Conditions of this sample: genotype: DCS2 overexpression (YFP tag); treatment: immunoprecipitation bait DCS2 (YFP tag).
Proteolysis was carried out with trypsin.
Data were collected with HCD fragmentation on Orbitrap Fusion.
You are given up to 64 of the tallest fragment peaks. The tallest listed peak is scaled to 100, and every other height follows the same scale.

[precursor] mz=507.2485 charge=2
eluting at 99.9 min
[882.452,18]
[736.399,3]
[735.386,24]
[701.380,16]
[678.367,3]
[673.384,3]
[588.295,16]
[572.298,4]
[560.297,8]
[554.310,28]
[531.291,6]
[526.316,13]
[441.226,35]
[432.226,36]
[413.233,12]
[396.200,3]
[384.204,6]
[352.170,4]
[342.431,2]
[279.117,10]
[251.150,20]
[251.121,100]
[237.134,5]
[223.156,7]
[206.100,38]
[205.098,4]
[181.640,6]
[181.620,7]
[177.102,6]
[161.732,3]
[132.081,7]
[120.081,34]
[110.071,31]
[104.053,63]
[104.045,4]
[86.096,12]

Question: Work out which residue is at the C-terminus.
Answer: Tyrosine, written Y.

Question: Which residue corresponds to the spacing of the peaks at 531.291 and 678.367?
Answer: For a gap of 147.076, the match is phenylalanine (F), with residue mass 147.068.

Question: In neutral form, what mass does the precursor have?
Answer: M = (m/z − 1.00728) × 2 = 1012.482 Da.

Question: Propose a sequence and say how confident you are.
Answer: MFGFVHLY (almost certain)

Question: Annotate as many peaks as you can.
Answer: imm L/I (86.096), imm M (104.053), imm H (110.071), imm F (120.081), int. FG-CO (177.102), int. FG (205.098), int. HL-CO (223.156), int. VH (237.134), a2+ (251.121), int. HL (251.150), b2+ (279.117), int. FGF (352.170), int. FVH (384.204), y3+ (432.226), int. GFVH (441.226), y4+ (531.291), y5+ (678.367), y6+ (735.386), y7+ (882.452)

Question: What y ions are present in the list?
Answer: y3, y4, y5, y6 and y7.

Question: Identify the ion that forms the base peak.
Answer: The signal at m/z 251.121 is annotated a2+: the first 2 residues (MF), charge 1+, minus CO.